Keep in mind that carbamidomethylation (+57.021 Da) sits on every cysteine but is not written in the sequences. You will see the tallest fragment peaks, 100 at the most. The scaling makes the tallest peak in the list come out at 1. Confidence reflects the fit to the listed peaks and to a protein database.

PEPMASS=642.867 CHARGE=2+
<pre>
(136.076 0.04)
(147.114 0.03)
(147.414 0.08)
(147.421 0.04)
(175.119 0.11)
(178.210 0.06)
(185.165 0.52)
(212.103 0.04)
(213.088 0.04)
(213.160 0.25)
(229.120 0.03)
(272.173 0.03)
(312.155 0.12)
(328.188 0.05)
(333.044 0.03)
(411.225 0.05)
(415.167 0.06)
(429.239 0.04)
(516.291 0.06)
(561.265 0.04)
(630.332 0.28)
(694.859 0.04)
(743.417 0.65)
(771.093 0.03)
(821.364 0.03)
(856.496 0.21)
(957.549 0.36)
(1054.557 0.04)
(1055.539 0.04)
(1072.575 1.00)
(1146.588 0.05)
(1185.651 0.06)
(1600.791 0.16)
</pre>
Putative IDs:
1. VLDTLLNNNIR [0.99]
Formula: C55H97N17O18
Explained intensity: 80%
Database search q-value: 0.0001
Measured neutral mass: 1283.719 Da
Residues the ladder does not order: N8-I10
Fragment annotation: 175.119: y_1; 516.291: y_4; 630.332: y_5; 743.417: y_6; 856.496: y_7; 957.549: y_8; 1072.575: y_9; 1185.651: y_10; 213.160: b_2; 328.188: b_3; 429.239: b_4; 1054.557: y_9-H2O; 1055.539: y_9-NH3; 411.225: b_4-H2O; 185.165: a_2; 229.120: int. LD

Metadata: Species in the dataset: Spodoptera frugiperda and Trichoplusia ni. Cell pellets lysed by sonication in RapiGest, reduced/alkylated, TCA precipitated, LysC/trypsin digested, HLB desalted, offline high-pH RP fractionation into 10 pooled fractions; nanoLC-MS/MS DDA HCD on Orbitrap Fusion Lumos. Sample conditions: strain: High Five; material: cells; extract: tryptic peptides, high pH reversed-phase prefractionated; method: MaxQuant Andromeda peak list, HCD FTMS. The digestion used trypsin. Peaks come from MaxQuant's processed lists, in which most multiply charged fragments are given as 1+.